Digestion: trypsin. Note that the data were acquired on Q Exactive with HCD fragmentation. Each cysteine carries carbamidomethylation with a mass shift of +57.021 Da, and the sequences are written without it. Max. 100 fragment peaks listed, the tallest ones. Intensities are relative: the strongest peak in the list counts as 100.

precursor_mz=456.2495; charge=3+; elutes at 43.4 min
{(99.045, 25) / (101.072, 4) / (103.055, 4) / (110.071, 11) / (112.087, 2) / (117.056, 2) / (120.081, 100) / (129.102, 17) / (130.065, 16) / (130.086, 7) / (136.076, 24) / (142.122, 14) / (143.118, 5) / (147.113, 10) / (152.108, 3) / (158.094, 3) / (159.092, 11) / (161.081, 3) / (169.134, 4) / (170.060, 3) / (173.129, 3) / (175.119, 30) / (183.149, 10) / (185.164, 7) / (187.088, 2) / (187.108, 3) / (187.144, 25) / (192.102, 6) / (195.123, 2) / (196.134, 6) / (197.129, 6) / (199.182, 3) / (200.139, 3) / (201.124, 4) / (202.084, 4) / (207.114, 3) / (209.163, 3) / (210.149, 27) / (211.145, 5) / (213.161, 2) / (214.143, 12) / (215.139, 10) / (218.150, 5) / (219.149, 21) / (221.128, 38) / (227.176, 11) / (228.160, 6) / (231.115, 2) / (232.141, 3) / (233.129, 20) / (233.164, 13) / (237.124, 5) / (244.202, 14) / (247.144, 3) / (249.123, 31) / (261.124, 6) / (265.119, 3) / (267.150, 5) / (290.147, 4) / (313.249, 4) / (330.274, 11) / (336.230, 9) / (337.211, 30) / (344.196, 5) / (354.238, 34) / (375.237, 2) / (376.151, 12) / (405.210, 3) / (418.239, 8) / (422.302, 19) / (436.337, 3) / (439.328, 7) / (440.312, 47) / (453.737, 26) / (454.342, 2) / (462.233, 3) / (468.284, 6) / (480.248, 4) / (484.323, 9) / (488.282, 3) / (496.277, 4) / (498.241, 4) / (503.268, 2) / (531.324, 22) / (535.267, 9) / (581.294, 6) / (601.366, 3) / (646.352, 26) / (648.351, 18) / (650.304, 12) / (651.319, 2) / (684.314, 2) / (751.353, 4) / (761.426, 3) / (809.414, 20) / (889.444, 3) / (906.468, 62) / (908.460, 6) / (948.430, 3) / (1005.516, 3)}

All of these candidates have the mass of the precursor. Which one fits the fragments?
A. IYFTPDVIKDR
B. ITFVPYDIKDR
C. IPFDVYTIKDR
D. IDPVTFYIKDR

B
In terms of matched b and y ions, the counts are 4 for A, 11 for B, 5 for C and 4 for D.

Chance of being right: 0.99
Identified fragments: 175.119 -> y1 | 290.147 -> y2 | 418.239 -> y3 | 531.324 -> y4 | 646.352 -> y5 | 809.414 -> y6 | 405.210 -> y6^2 | 906.468 -> y7 | 453.737 -> y7^2 | 503.268 -> y8^2 | 215.139 -> b2 | 158.094 -> y1-NH3 | 889.444 -> y7-NH3 | 197.129 -> b2-H2O | 344.196 -> b3-H2O | 187.144 -> a2 | 376.151 -> internal PYD | 112.087 -> immonium R-NH3 | 120.081 -> immonium F | 136.076 -> immonium Y